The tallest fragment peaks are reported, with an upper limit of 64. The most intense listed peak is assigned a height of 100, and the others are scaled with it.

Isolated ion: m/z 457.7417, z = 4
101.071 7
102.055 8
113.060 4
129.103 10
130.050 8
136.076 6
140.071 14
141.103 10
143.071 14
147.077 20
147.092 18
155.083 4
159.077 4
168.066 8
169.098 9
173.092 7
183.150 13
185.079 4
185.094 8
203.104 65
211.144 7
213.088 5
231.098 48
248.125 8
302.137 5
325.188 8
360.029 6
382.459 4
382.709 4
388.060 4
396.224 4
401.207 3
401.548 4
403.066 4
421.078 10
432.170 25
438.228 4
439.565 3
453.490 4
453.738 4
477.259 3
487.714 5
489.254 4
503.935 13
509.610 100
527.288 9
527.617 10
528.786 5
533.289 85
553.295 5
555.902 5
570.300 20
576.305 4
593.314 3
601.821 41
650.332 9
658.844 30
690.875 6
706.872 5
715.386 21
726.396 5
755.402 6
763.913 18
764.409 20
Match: TEAPLNPKANREKMTQ
Assignment confidence: 0.99
Mods: none
Elemental formula: C76H130N24O26S
Precursor mass error: +3.7 ppm
Matched intensity: 73%
Bonds covered: 9 of 15
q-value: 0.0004
Observed mass: 1826.938 Da
Order not fixed by the main ion series: K8-M14
Fragment matches: 147.077 is y1, 248.125 is y2, 553.295 is y9++, 601.821 is y10++, 401.548 is y10+++, 658.844 is y11++, 439.565 is y11+++, 715.386 is y12++, 477.259 is y12+++, 763.913 is y13++, 509.610 is y13+++, 382.459 is y13++++, 533.289 is y14+++, 576.305 is y15+++, 231.098 is b2, 302.137 is b3, 527.617 is b14+++, 130.050 is y1-NH3, 489.254 is y4-H2O, 593.314 is y10-NH3++, 650.332 is y11-NH3++, 706.872 is y12-NH3++, 755.402 is y13-NH3++, 213.088 is b2-H2O, 203.104 is a2, 453.490 is precursor-NH3++++, 141.103 is internal AP-CO, 169.098 is internal AP, 183.150 is internal PL-CO, 211.144 is internal PL, 325.188 is internal PLN, 396.224 is internal APLN, 101.071 is imm Q, 102.055 is imm E, 382.709 is y13++++ isotope, 453.738 is precursor-NH3++++ isotope, 764.409 is y13++ isotope

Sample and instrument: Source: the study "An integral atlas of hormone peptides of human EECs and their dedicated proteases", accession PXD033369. Sample origin: Homo sapiens. Recorded for this sample: genotype: wild type. The spectra come from peptides that were not subjected to protease digestion. These spectra were measured on Orbitrap Exploris 480.